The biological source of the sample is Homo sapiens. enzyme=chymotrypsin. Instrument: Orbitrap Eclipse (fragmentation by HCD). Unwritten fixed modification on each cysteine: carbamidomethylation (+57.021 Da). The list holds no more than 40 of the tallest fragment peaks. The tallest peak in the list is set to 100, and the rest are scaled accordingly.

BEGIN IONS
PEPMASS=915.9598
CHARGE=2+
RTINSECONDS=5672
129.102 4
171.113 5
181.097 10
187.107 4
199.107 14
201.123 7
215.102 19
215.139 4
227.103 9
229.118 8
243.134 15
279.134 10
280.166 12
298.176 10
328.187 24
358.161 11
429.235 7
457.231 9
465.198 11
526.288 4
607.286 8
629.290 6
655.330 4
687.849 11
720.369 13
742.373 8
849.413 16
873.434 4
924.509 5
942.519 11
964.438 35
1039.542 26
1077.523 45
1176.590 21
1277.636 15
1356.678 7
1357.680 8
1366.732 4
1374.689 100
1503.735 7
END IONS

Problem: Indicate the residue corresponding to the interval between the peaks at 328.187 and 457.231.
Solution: The residue mass of glutamate (E) is 129.043, which matches the gap of 129.044.

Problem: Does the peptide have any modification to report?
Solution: Yes, the peptide is modified: deamidation on N13.

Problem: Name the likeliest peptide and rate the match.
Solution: VDLEPTVIDEIRN(+0.98)GPY
Estimated confidence: 98%

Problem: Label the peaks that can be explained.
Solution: {"171.11": "internal PT-CO", "181.10": "internal PT-H2O", "187.11": "a2", "199.11": "internal PT", "201.12": "internal TV", "215.10": "b2", "215.14": "internal LE-CO", "227.10": "internal EP", "229.12": "internal DL", "243.13": "internal LE", "279.13": "y2", "280.17": "internal PTV-H2O", "298.18": "internal PTV", "328.19": "b3", "358.16": "internal DLE", "429.24": "a4", "457.23": "b4", "526.29": "internal PTVID", "607.29": "y5", "655.33": "b6", "687.85": "y12(2+)", "720.37": "y6", "849.41": "y7", "964.44": "y8", "1077.52": "y9", "1176.59": "y10", "1277.64": "y11", "1356.68": "y12-H2O", "1357.68": "y12-H2O+i", "1374.69": "y12", "1503.74": "y13"}

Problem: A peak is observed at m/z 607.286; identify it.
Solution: mz=607.286; ion=y5; description=the last 5 residues (RNGPY), charge 1+

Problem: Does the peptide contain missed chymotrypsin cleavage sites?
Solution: The missed-cleavage count is 1, with no cut after L3.

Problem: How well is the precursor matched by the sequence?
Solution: From the calculated m/z, 915.9596, an error of +0.2 ppm follows.